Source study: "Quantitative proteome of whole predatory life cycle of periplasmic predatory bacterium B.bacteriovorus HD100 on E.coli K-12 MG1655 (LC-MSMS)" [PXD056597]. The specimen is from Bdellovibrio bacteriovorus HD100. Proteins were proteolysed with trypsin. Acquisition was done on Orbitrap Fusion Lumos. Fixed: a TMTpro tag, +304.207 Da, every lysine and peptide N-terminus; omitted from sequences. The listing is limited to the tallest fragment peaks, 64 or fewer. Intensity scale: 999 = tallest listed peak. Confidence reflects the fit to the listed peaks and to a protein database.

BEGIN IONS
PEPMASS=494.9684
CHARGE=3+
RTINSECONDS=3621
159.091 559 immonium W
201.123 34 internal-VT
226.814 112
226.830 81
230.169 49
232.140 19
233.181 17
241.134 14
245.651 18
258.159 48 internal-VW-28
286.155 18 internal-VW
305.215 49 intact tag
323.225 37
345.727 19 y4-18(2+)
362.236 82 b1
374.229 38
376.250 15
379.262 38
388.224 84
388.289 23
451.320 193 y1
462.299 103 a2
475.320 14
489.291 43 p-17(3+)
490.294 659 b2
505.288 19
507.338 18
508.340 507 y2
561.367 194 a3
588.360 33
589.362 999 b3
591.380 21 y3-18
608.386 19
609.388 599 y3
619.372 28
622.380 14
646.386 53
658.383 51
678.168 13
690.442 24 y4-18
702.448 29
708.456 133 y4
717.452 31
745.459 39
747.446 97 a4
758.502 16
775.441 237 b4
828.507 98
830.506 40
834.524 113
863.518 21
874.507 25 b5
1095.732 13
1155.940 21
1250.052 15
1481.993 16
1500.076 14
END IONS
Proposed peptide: GQVWVTGK [99%]
PTMs: only the fixed ones | Chemical formula: C56[13C]14H113N13[15N]4O17 | Precursor error: -1.2 ppm | Explained intensity: 78% | Backbone bonds with an ion: 7 of 7 | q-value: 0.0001 | Organism: Bdellovibrio bacteriovorus | Measured neutral mass: 1481.883 Da | Residues whose order the peaks leave open: none